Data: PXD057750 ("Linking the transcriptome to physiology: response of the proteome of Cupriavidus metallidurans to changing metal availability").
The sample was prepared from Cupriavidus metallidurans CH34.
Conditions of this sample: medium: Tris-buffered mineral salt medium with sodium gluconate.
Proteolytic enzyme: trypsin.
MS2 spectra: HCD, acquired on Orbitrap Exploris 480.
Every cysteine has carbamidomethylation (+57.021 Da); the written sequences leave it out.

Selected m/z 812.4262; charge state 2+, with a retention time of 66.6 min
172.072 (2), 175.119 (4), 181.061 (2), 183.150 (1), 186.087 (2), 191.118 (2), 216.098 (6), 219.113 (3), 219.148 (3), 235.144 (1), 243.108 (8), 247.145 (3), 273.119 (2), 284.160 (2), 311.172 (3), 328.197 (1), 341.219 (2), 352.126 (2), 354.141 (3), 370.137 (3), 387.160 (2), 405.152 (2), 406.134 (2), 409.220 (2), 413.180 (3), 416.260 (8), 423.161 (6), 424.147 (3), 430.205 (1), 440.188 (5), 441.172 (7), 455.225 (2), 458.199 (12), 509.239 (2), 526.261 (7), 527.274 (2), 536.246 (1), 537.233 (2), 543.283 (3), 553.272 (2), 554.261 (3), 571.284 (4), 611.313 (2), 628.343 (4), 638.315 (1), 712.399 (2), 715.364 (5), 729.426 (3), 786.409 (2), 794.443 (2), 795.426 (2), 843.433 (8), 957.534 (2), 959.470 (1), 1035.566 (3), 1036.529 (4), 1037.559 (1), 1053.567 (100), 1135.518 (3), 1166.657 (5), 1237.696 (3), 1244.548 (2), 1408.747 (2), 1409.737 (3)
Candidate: SQGNAIPLGASPDQIR - confident
PTMs: none
Theoretical neutral mass: 1622.8376 Da
Matched intensity: 71%
Bond coverage: 11 of 15
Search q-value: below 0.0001
Protein's organism: Cupriavidus metallidurans
Observed mass: 1622.838 Da
Order taken from the database: S1-Q2, P7-L8, P12-D13, Q14-I15
Marked peaks: y1 (175.119); y3 (416.260); y5 (628.343); y6 (715.364); y7 (786.409); y8 (843.433); y10 (1053.567); y11 (1166.657); y12 (1237.696); y14 (1408.747); b2 (216.098); b3 (273.119); b4 (387.160); b5 (458.199); b6 (571.284); y5-NH3 (611.313); y10-H2O (1035.566); y10-NH3 (1036.529); b4-NH3 (370.137); b5-H2O (440.188); b5-NH3 (441.172); b6-H2O (553.272); b6-NH3 (554.261); a5 (430.205); GN internal (172.072); QG internal (186.087); GNA internal (243.108)